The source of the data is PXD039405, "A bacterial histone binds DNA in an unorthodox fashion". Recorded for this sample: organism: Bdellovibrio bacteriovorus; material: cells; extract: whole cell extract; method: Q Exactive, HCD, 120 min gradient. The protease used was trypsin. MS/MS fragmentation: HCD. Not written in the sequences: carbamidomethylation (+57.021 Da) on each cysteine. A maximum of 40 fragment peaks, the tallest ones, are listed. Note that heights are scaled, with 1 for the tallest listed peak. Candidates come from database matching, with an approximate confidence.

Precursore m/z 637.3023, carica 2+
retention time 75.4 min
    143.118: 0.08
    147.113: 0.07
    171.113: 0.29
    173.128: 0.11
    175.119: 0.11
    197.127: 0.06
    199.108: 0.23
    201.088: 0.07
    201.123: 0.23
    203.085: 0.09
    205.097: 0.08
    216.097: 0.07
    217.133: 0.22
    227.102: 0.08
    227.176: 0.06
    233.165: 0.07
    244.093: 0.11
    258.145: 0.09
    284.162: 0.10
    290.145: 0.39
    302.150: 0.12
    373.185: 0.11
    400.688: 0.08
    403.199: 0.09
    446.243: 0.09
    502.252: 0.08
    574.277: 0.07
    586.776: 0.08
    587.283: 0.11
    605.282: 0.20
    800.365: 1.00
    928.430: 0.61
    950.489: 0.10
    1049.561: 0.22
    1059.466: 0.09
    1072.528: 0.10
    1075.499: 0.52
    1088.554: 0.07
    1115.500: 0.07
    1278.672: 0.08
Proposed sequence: TPFGAPEFHN(deam)R [0.98]
Modifications: deamidation on N10 | Chemical formula: C58H80N16O17 | Calculated monoisotopic mass: 1272.5887 Da | Explained intensity: 61% | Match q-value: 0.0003 | Source protein: Iron-containing redox enzyme family protein (B9G79_06940, A0A1Z3N7A0) | Residues: 58-68 | Organism: Bdellovibrio bacteriovorus | Measured neutral mass: 1272.590 Da | Order not fixed by the main ion series: P6-E7, F8-H9
Explained peaks:
- y6, 800.365
- y8, 928.430
- y9, 1075.499
- y2, 290.145
- a2, 171.113
- b2, 199.108
- internal PFG, 302.150
- internal PFGA, 373.185
- y1, 175.119
- y10²⁺ isotope, 587.283
- b4, 403.199
- internal PE, 227.102
- y6²⁺, 400.688
- internal FG, 205.097
- y10²⁺, 586.776
- y4, 574.277